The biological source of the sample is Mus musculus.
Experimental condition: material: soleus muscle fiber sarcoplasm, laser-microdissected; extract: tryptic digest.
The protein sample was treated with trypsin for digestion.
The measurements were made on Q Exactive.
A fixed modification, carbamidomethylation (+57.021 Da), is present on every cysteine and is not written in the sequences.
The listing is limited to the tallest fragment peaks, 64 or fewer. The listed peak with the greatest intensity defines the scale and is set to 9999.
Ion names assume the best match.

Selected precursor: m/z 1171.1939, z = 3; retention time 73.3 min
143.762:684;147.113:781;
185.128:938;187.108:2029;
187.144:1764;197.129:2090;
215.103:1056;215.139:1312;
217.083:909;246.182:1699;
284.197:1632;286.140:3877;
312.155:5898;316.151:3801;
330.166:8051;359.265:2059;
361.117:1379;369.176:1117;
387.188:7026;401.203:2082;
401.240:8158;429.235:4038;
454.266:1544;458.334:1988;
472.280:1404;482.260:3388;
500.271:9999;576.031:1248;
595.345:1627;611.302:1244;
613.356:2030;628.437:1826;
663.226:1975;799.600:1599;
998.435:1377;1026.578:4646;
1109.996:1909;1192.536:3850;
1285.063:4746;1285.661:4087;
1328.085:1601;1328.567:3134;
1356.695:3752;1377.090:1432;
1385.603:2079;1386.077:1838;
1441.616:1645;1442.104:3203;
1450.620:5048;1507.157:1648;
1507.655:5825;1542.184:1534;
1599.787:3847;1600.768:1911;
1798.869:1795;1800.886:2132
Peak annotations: 147.113 -> y1+ | 246.182 -> y2+ | 359.265 -> y3+ | 458.334 -> y4+ | 628.437 -> y6+ | 1026.578 -> y9+ | 1285.661 -> y12+ | 1356.695 -> y13+ | 1599.787 -> y15+ | 1798.869 -> y17+ | 1109.996 -> y20++ | 1328.085 -> y24++ | 1385.603 -> y25++ | 1542.184 -> y28++ | 215.139 -> b2+ | 330.166 -> b3+ | 429.235 -> b4+ | 500.271 -> b5+ | 613.356 -> b6+ | 1377.090 -> y25-NH3++ | 1441.616 -> y26-NH3++ | 197.129 -> b2-H2O+ | 312.155 -> b3-H2O+ | 482.260 -> b5-H2O+ | 595.345 -> b6-H2O+ | 187.144 -> a2+ | 401.240 -> a4+ | 472.280 -> a5+ | 185.128 -> internal-AI | 187.108 -> internal-DV-CO | 215.103 -> internal-DV | 217.083 -> internal-TD | 284.197 -> internal-VAI | 286.140 -> internal-DVA | 316.151 -> internal-TDV | 361.117 -> internal-CEA | 387.188 -> internal-TDVA
Peptide: LTDVAIEDSGEYMCEAQNEAGSDHCTGIVIVK, almost certain
Mass error: +0.3 ppm; Protein match: Titin (Ttn, A2ASS6); Taxon: Mus musculus